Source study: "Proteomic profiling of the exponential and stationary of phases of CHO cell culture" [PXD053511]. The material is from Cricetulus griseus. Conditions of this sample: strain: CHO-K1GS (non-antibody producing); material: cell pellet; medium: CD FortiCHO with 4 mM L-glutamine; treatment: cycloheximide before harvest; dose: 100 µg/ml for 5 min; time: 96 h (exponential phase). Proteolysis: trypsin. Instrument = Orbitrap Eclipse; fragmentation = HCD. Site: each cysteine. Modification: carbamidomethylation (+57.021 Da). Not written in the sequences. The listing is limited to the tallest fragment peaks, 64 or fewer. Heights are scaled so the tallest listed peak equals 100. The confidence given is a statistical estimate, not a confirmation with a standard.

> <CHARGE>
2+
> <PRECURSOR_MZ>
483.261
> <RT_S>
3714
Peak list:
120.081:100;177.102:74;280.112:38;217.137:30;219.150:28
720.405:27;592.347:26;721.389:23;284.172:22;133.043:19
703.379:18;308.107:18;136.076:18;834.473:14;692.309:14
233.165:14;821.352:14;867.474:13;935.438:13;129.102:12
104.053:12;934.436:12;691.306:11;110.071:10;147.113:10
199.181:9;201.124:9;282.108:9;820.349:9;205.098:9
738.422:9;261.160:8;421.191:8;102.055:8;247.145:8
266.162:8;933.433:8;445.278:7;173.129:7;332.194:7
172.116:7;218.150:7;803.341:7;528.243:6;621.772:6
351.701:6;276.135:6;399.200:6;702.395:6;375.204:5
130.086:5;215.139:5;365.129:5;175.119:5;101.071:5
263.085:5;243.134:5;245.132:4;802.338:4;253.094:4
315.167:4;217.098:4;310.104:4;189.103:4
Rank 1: MLENFLAK (99%)
Modifications: none
Calculated monoisotopic mass: 964.5052 Da
Share of listed intensity explained: 34%
Backbone bonds with an ion: 5 of 7
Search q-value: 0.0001
Residues the ladder does not order: N4-L6
Explained peaks:
* 102.055 = imm(E)
* 104.053 = imm(M)
* 120.081 = imm(F)
* 129.102 = y1-H2O
* 130.086 = y1-NH3
* 147.113 = y1
* 201.124 = y2-NH3
* 217.137 = a2
* 218.150 = y2
* 245.132 = b2
* 375.204 = NFL internal
* 592.347 = y5
* 703.379 = y6-H2O
* 721.389 = y6
* 834.473 = y7
Further peaks fit a co-eluting peptide: GFCFLEYEDHK (3+), giving b2 205.098, y2 284.172, b3 365.129, y3 399.200, y4 528.243, y5 691.306, y6 820.349, y7 933.433